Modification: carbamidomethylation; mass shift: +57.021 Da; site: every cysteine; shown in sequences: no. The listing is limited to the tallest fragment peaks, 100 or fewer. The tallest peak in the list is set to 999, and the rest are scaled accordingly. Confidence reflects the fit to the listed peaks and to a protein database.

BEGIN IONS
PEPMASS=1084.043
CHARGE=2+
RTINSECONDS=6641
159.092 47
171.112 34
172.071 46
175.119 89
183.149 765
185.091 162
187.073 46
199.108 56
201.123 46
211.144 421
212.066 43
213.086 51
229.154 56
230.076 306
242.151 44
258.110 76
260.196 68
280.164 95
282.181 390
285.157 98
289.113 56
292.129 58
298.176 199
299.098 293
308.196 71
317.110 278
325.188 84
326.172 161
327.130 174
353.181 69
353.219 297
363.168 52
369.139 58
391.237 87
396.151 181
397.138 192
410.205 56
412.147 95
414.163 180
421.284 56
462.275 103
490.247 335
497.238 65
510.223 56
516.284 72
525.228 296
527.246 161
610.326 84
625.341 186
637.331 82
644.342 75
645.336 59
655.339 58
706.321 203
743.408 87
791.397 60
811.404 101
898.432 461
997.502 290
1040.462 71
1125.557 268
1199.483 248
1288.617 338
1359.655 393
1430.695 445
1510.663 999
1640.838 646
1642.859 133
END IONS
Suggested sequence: DNSPLPIAAYQVSGEYAMIK (0.99)
Chemical formula: C97H151N23O31S
Explained intensity: 66%
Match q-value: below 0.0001
Neutral mass: 2166.071 Da
Fragment assignments: 260.196 y2, 391.237 y3, 462.275 y4, 625.341 y5, 811.404 y7, 898.432 y8, 997.502 y9, 1125.557 y10, 1288.617 y11, 1359.655 y12, 1430.695 y13, 1640.838 y15, 230.076 b2, 317.110 b3, 414.163 b4, 527.246 b5, 212.066 b2-H2O, 299.098 b3-H2O, 396.151 b4-H2O, 397.138 b4-NH3, 510.223 b5-NH3, 791.397 b8-NH3, 289.113 a3, 183.149 internal-PL-CO, 185.091 internal-SP, 187.073 internal-GE, 211.144 internal-PL, 280.164 internal-SPL-H2O, 282.181 internal-PIA, 292.129 internal-YQ, 298.176 internal-SPL, 308.196 internal-PLP, 353.219 internal-PIAA, 363.168 internal-AYQ, 421.284 internal-PLPI, 516.284 internal-PIAAY, 644.342 internal-PIAAYQ

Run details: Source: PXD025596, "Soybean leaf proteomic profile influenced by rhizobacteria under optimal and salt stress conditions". The sample comes from Glycine max. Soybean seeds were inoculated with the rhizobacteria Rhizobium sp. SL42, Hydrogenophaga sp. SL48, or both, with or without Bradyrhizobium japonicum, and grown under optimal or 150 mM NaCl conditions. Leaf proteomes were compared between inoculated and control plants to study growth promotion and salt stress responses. Leaf protein extracted with a plant total protein kit after methanol/acetone washes, tryptic digestion, shotgun LC-MS/MS on Orbitrap, Mascot search against soybean RefSeq. Sample conditions: material: leaf; setting: growth chamber, vermiculite; time: 28 days after planting. Enzyme: trypsin. Instrument | Q Exactive HF.